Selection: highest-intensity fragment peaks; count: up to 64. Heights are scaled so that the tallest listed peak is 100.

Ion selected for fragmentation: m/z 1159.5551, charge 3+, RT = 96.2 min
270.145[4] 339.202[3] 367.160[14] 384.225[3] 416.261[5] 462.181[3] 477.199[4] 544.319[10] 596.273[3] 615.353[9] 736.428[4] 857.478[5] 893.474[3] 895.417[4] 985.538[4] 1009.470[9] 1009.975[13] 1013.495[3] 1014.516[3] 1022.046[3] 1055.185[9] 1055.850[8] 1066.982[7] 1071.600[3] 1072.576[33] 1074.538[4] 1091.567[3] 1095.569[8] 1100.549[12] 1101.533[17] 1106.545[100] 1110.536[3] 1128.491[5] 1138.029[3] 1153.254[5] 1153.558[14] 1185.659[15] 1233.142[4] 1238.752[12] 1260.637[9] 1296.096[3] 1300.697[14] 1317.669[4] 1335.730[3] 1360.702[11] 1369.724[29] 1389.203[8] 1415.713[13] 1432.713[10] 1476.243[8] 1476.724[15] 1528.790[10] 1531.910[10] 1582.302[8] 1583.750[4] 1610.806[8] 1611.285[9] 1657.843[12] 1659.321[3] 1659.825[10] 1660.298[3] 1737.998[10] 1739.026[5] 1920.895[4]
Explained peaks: 416.261 -> y3 +LQR | 544.319 -> y4 +Q | 615.353 -> y5 +A | 857.478 -> y7 +EI | 985.538 -> y8 +Q | 1072.576 -> y9 +S | 1185.659 -> y10 +I | 1300.697 -> y11 +D | 1415.713 -> y12 +D | 1528.790 -> y13 +L | 1657.843 -> y14 +E | 893.474 -> y15^2 +K | 1022.046 -> y18^2 +TGV | 1095.569 -> y19^2 +F | 1260.637 -> y23^2 | 1360.702 -> y25^2 +SL | 1389.203 -> y26^2 +G | 1432.713 -> y27^2 +S | 1476.243 -> y28^2 +S | 1582.302 -> y30^2 +PD | 1610.806 -> y31^2 +G | 1659.321 -> y32^2 +P | 1106.545 -> y32^3 | 1153.558 -> prec-NH3^3 | 367.160 -> int PGPD | 1659.825 -> y32^2 M+1
Best match: GTPGPDSSGSLGSGEFTGVKELDDISQEIAQLQR isolated at M+1
Conf.: fairly confident, 90%
Monoisotopic mass: 3474.6751 Da
Protein's organism: Homo sapiens
Precursor neutral mass: 3475.643 Da (M+1 peak)

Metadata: The sample was obtained from Homo sapiens. Sample details: material: lung tissue; clinical group: adjacent non-malignant lung tissue; method: nanoLC-MS/MS, Q Exactive Plus, data-dependent, label-free. The peptides come from proteins digested with trypsin. Precursors were fragmented using HCD.